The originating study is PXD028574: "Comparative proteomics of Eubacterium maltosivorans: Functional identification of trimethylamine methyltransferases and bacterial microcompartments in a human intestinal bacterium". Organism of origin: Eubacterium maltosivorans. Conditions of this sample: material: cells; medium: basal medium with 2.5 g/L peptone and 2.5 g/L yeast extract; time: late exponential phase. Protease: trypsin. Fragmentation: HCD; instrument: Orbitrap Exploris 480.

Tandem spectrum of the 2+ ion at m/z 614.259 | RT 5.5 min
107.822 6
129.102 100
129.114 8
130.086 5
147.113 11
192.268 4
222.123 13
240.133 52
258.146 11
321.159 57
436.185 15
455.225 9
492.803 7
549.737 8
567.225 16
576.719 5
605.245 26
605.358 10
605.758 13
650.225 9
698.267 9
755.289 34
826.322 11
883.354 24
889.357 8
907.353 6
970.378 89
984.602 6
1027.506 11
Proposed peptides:
- EKSGAGMMDC(pam)K (0.90)
Molecular formula: C47H82N14O18S3
Share of listed intensity explained: 82%
Bond coverage: 10 of 10
From protein: Elongation factor Ts (tsf, A0A2A5TA19)
Location: 11-21
Species: Eubacterium maltosivorans
Neutral mass: 1226.503 Da
Order not shown by the fragments: none
Fragment matches:
y1-H2O+	129.102
y1-NH3+	130.086
y1+	147.113
b2-H2O+	240.133
b2+	258.146
y2+	321.159
y3+	436.185
b5-H2O+	455.225
y10++	549.737
y4+	567.225
precursor-NH3++	605.758
y5+	698.267
y6+	755.289
y7+	826.322
y8+	883.354
b9-H2O+	889.357
b9+	907.353
y9+	970.378